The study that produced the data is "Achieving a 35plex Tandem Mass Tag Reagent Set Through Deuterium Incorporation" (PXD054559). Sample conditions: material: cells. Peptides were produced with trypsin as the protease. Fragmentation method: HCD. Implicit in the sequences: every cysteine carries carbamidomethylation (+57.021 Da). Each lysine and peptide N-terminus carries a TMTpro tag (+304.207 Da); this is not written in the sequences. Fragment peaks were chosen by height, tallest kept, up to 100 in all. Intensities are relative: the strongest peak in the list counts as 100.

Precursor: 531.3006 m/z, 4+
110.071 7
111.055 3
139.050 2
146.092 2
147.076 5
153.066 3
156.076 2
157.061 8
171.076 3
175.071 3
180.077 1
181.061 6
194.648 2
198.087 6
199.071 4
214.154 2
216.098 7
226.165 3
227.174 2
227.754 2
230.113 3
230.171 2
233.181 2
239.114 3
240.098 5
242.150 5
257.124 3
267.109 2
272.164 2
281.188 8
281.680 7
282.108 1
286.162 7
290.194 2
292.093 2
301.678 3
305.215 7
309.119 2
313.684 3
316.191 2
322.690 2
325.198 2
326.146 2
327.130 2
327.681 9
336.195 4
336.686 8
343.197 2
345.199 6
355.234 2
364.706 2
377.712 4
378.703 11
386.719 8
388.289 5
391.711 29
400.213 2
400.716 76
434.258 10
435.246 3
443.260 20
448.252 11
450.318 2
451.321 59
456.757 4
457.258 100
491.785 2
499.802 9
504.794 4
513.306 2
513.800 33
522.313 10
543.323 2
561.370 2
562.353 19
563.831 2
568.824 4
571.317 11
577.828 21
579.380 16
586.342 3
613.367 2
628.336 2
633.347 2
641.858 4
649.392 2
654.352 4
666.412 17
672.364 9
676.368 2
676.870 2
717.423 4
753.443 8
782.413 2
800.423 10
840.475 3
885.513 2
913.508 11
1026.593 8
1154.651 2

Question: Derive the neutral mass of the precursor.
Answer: It comes to 2121.173 Da, via (m/z − 1.00728) × 4.

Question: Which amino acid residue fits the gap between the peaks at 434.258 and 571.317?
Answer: The residue mass of histidine (H) is 137.059, which matches the gap of 137.059.

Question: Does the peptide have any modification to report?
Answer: No, none.

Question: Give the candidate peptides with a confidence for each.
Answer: EHTQLLQQSSSQK 0.99

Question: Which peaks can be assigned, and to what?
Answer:
* 451.32 = y1
* 226.17 = y1(2+)
* 579.38 = y2
* 290.19 = y2(2+)
* 666.41 = y3
* 753.44 = y4
* 840.48 = y5
* 434.26 = b1
* 571.32 = b2
* 286.16 = b2(2+)
* 672.36 = b3
* 336.69 = b3(2+)
* 800.42 = b4
* 400.72 = b4(2+)
* 913.51 = b5
* 457.26 = b5(2+)
* 1026.59 = b6
* 513.80 = b6(2+)
* 1154.65 = b7
* 577.83 = b7(2+)
* 641.86 = b8(2+)
* 561.37 = y2-H2O
* 562.35 = y2-NH3
* 281.68 = y2-NH3(2+)
* 649.39 = y3-NH3
* 325.20 = y3-NH3(2+)
* 654.35 = b3-H2O
* 327.68 = b3-H2O(2+)
* 782.41 = b4-H2O
* 391.71 = b4-H2O(2+)
* 448.25 = b5-H2O(2+)
* 504.79 = b6-H2O(2+)
* 568.82 = b7-H2O(2+)
* 633.35 = b8-NH3(2+)
* 676.37 = b9-H2O(2+)
* 543.32 = a2
* 885.51 = a5
* 147.08 = internal SS-CO
* 157.06 = internal SS-H2O
* 175.07 = internal SS
* 198.09 = internal QS-H2O
* 214.15 = internal QL-CO
* 216.10 = internal QS
* 227.17 = internal LL
* 230.11 = internal TQ
* 239.11 = internal HT
* 242.15 = internal QL
* 257.12 = internal QQ
* 343.20 = internal TQL
* 355.23 = internal QLL
* 110.07 = imm. H
* 305.22 = tag ion
* 676.87 = b9-H2O(2+) iso1

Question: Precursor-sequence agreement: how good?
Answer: Referenced to the computed m/z of 531.2992, the error is +2.7 ppm.

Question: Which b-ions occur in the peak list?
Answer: b1, b2, b3, b4, b5, b6, b7 and b8.